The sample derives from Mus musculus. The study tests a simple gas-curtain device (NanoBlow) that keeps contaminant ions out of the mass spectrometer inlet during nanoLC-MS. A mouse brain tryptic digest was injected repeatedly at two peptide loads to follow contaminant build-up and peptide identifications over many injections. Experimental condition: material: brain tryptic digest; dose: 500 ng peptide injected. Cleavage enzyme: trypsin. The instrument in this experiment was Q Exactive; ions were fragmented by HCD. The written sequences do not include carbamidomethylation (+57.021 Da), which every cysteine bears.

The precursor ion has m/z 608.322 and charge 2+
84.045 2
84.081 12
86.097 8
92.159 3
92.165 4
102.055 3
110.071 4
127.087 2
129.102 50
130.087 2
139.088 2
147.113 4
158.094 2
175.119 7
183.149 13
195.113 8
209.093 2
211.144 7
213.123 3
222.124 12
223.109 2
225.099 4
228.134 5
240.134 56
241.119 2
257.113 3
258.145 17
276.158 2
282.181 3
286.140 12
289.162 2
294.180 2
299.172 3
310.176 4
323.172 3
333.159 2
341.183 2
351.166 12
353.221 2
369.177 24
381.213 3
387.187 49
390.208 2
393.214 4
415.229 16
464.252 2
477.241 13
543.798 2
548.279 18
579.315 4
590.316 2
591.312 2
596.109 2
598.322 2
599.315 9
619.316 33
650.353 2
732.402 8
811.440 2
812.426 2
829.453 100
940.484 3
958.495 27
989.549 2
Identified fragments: y1 175.12 | y2 289.16 | y3 390.21 | y4 477.24 | y5 548.28 | y6 619.32 | y7 732.40 | y8 829.45 | y8²⁺ 415.23 | y9 958.50 | y10²⁺ 543.80 | b2 258.15 | b3 387.19 | y1-NH3 158.09 | y8-H2O 811.44 | y8-NH3 812.43 | y9-H2O 940.48 | b2-H2O 240.13 | b2-NH3 241.12 | b3-H2O 369.18 | b5-H2O 579.32 | b6-H2O 650.35 | a1 102.06 | prec-H2O²⁺ 599.32 | int(PI-CO) 183.15 | int(PI) 211.14 | int(PIA) 282.18 | imm(E-H2O) 84.05 | imm(K-NH3) 84.08 | imm(L/I) 86.10
Proposed sequence: EKEPIAASTNR (very high)
Mods: none
Elemental formula: C50H86N16O19
Explained intensity: 73%
Backbone bonds with an ion: 10 of 10
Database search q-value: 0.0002
Protein's organism: Mus musculus
Stretches of unproven order: none